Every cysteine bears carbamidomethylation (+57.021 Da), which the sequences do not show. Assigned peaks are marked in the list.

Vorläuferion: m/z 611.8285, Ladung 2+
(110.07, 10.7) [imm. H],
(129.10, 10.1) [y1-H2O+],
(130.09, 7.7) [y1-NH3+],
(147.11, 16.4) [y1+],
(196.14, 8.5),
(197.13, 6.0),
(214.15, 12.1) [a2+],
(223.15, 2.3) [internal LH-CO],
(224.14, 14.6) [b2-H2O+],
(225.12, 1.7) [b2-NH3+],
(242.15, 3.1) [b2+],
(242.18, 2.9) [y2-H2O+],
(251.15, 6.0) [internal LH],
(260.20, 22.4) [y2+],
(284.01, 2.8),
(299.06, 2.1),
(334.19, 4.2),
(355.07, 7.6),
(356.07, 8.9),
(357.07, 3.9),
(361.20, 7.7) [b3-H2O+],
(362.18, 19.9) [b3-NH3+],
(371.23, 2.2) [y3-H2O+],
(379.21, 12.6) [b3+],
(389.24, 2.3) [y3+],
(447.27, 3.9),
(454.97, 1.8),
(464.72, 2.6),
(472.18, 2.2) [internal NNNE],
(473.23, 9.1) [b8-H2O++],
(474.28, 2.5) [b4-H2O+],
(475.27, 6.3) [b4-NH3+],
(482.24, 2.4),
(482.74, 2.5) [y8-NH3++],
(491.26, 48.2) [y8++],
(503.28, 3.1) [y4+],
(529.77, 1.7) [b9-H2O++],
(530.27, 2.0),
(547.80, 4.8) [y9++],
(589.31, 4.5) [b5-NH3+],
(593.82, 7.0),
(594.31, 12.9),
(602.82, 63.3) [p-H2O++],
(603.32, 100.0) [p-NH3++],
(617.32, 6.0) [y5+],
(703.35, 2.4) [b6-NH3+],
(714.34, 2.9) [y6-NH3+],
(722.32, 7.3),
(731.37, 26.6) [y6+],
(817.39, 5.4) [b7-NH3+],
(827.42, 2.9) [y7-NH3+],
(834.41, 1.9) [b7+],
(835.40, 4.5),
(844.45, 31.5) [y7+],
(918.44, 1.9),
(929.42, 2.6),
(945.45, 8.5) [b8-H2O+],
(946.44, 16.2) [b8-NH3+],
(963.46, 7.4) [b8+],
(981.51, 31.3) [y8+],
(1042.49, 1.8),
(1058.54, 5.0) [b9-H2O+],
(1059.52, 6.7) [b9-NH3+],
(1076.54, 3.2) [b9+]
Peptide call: QLHLNNNELK, firm, 99%
Mods: none; Molecular formula: C52H87N17O17; Monoisotopic mass: 1221.6466 Da; Explained intensity: 86%; Bond coverage: 9 of 9; Protein's organism: Homo sapiens; Order taken from the database: none

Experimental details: Sample species: Homo sapiens. Enzymatic digestion was performed using trypsin. These are HCD spectra.